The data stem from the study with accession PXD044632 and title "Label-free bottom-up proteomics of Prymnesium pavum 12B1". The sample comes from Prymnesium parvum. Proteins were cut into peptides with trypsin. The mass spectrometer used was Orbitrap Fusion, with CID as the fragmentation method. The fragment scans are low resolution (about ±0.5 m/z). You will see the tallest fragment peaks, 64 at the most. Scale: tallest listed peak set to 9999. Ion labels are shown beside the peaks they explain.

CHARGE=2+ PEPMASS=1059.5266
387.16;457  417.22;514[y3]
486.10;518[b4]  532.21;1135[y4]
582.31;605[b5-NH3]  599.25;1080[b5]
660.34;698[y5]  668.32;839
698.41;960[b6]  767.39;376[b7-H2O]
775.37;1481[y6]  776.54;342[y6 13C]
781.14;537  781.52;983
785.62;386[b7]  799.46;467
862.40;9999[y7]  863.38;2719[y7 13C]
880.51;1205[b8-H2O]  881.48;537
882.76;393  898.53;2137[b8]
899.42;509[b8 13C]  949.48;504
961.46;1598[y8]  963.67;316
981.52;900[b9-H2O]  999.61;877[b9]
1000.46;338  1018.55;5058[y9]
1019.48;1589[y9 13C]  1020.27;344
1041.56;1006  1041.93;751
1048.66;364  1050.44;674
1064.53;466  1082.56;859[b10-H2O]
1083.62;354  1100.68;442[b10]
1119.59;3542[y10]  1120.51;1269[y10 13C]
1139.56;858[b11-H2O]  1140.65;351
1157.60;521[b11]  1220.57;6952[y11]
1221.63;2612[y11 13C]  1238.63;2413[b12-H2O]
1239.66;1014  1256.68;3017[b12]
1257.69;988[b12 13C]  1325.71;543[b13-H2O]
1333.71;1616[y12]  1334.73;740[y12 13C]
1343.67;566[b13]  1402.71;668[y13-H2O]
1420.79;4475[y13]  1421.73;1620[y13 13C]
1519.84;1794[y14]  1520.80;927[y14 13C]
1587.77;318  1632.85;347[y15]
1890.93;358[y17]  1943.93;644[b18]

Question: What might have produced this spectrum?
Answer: VQEEIVSLTTGVSDQDLER (prob. 99%)

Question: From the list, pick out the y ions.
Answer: y3, y4, y5, y6, y7, y8, y9, y10, y11, y12, y13, y14, y15 and y17.

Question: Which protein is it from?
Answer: Mitochondrial-processing peptidase subunit beta (AB1Y20_022992, A0AB34JEX8), residues 353 to 371.

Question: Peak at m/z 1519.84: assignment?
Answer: m/z 1519.84 is assigned as y14, that is, the last 14 residues (VSLTTGVSDQDLER), charge 1+.

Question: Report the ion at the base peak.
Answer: Identity of m/z 862.40: y7 - the last 7 residues (SDQDLER), charge 1+.